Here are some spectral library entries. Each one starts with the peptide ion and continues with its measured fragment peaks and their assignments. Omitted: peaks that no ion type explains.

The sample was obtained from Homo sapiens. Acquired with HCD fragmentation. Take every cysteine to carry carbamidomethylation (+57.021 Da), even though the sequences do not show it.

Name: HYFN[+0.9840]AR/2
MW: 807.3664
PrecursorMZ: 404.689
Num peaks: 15
110.071 57 immonium H
120.081 8 immonium F
136.075 10 immonium Y
158.092 6 y1-NH3
175.118 23 y1
229.131 6 y2-NH3
246.155 100 y2
273.134 28 a2
301.128 28 b2
344.155 3 y3-NH3
361.180 9 y3
430.186 8 b3-H2O
508.249 18 y4
563.223 5 b4
671.314 14 y5
ID confidence: firm

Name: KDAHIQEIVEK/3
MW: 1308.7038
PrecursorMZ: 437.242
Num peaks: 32
110.072 32 immonium H
129.103 100 y1-H2O
130.087 63 y1-NH3
147.113 64 y1
201.124 21 int VE-CO
229.118 14 int VE
258.145 48 y2-H2O
276.156 35 y2
324.132 36 int DAH
338.675 18 b6-NH3++
371.192 17 int IQE
375.225 37 y3
403.197 53 b7-NH3++
411.710 41 b7++
431.568 74 precursor-NH3+++
435.199 52 b4-NH3
452.226 66 b4
459.737 22 b8-NH3++
468.250 19 b8++
488.310 23 y4
498.281 29 y8++
533.802 17 y9++
548.288 17 b5-NH3
591.314 73 y10++
617.352 37 y5
728.384 37 y6-NH3
745.411 51 y6
805.385 33 b7-NH3
822.413 23 b7
858.495 19 y7
918.469 15 b8-NH3
935.500 17 b8
ID confidence: firm

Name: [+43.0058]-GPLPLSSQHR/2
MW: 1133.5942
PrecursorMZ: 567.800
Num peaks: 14
86.097 35 immonium L/I
101.071 6 immonium Q
175.119 23 y1
183.148 27 int PL-CO
198.087 100 b2
211.143 13 int PL
283.175 31 a3
311.170 13 b3
403.715 6 y7-H2O++
412.721 68 y7++
527.265 7 y4
614.298 30 y5
727.381 9 y6
824.433 95 y7
ID confidence: firm

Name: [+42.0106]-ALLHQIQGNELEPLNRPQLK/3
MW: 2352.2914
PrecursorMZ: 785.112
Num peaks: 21
110.072 7 immonium H
147.114 7 y1
227.141 18 b2
243.137 6 int EL
244.095 6 int NE
477.286 7 b4
483.300 49 y8++
538.822 6 y9-H2O++
573.799 26 b10++
718.426 27 b6
755.450 7 y6
779.428 7 precursor-NH3+++
846.501 22 b7
874.996 17 y15++
939.034 15 y16++
965.594 100 y8
1007.559 26 y17++
1017.552 8 b9
1094.639 25 y9
1129.584 6 b10-NH3
1146.585 28 b10
ID confidence: firm